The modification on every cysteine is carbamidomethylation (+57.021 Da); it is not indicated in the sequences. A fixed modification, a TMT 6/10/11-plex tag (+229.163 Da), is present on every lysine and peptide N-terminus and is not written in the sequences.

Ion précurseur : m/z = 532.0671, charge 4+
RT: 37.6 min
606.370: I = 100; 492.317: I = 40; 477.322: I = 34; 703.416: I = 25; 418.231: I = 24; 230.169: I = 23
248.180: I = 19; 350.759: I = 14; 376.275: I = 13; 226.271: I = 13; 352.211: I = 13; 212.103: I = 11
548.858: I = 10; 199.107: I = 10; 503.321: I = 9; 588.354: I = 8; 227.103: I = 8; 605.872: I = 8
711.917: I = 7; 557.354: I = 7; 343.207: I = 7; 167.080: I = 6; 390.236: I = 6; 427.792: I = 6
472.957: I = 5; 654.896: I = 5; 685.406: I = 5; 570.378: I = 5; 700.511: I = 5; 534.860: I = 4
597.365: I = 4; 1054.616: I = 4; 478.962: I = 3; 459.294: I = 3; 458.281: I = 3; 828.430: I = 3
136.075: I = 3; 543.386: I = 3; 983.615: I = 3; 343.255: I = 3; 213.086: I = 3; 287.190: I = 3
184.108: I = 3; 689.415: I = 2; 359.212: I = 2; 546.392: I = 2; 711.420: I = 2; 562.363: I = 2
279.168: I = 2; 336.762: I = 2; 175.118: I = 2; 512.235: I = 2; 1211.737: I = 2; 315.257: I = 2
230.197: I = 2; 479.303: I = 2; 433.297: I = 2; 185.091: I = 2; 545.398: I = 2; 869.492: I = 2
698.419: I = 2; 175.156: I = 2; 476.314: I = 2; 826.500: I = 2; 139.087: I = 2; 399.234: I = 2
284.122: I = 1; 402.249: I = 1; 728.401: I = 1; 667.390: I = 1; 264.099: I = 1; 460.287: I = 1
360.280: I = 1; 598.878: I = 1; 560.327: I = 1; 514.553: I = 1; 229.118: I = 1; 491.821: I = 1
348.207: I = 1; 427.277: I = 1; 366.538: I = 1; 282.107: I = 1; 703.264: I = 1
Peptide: LKPGEIDPNPETK (confidence 99%)
Modified residues: only the fixed ones
Elemental formula: C87[13C]12H164N19[15N]3O28
Precursor mass error: -0.3 ppm
Explained intensity: 66%
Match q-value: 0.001
Marked peaks:
376.275	y1 +K
477.322	y2 +T
606.370	y3 +E
703.416	y4 +P
352.211	y4^2+
343.255	b1 +L
700.511	b2 +K
350.759	b2^2+
427.792	b4^2+ +PG
983.615	b5 +E
492.317	b5^2+
548.858	b6^2+ +I
1211.737	b7 +D
654.896	b8^2+ +P
711.917	b9^2+ +N
588.354	y3-H2O
685.406	y4-H2O
343.207	y4-H2O^2+
597.365	b7-H2O^2+
315.257	a1
184.108	int(PN-CO)
185.091	int(DP-CO)
199.107	int(PE-CO)
212.103	int(PN)
213.086	int(DP)
227.103	int(PE)
229.118	int(ID)
284.122	int(PGE)
512.235	int(PGEID)
230.169	whole tag

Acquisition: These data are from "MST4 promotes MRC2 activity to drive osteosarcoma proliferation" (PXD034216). organism=Homo sapiens. Recorded for this sample: strain: SaOS-2; material: osteosarcoma cells; tmt mix: MST4 overexpression and empty vector control, three replicates each. The proteins were cleaved with trypsin. Instrument: Orbitrap Fusion; fragmentation: HCD.